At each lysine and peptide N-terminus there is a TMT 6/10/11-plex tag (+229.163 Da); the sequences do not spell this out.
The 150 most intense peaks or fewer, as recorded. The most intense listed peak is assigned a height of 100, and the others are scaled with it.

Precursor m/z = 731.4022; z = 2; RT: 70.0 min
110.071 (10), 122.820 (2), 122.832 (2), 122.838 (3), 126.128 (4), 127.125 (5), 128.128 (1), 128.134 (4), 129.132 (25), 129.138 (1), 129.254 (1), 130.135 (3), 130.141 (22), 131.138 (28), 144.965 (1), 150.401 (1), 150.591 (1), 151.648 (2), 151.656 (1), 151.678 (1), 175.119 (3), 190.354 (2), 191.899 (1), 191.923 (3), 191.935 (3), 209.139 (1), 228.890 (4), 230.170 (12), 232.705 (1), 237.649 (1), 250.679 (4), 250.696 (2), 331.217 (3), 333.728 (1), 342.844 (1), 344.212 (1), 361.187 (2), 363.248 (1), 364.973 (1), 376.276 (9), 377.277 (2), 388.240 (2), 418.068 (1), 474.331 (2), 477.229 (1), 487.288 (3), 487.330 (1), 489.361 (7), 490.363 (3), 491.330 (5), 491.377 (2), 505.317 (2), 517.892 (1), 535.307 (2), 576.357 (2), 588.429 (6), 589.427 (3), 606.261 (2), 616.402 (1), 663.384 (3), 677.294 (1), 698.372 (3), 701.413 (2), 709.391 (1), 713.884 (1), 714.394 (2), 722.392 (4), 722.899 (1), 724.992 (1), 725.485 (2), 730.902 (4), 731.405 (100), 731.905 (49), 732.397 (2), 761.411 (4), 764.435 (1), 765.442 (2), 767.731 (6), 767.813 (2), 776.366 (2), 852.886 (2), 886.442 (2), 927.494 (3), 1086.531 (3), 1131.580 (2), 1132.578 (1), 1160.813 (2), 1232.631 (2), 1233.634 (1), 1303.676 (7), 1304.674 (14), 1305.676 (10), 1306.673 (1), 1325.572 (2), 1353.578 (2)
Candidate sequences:
- TGFYTSAEK	99%
Calculated monoisotopic mass: 1460.7917 Da
Mass error: -1.3 ppm
Matched intensity: 63%
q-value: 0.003
Source protein: Glyceraldehyde-3-phosphate dehydrogenase (gap, A0A0E3CRJ7)
Protein positions: 102-110
Measured neutral mass: 1460.790 Da
Specificity: one end was not made by the enzyme
Residues whose order the peaks leave open: none
Marked peaks:
731.405 prec(2+)
731.905 prec(2+) isotope
131.138 tag reporter
129.132 tag reporter
130.141 tag reporter
230.170 cleaved tag
376.276 y_1
127.125 tag reporter
128.134 tag reporter
126.128 tag reporter
722.392 prec-18(2+)
698.372 b_4
663.384 y_4
331.217 b_1
927.494 y_6
130.135 tag reporter
1086.531 b_8
535.307 b_3
377.277 y_1 isotope
886.442 b_6
1131.580 y_8
576.357 y_3
388.240 b_2
505.317 y_2
722.899 prec-18(2+) isotope
764.435 y_5
1132.578 y_8 isotope
129.138 tag reporter
128.128 tag reporter

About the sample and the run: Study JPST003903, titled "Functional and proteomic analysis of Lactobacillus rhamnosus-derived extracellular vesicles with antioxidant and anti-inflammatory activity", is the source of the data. Source species: Lacticaseibacillus rhamnosus. Experimental condition: strain: BS-Pro-8 (KCTC 15876BP); material: bacterial vesicles (extracellular vesicles and cell-derived vesicles, pooled); method: TMT 6-plex, nano-LC C18, Orbitrap Exploris 480; tmt channels: extracellular vesicles and cell-derived vesicles. Proteins were subjected to digestion with trypsin. Peptides were fragmented with HCD.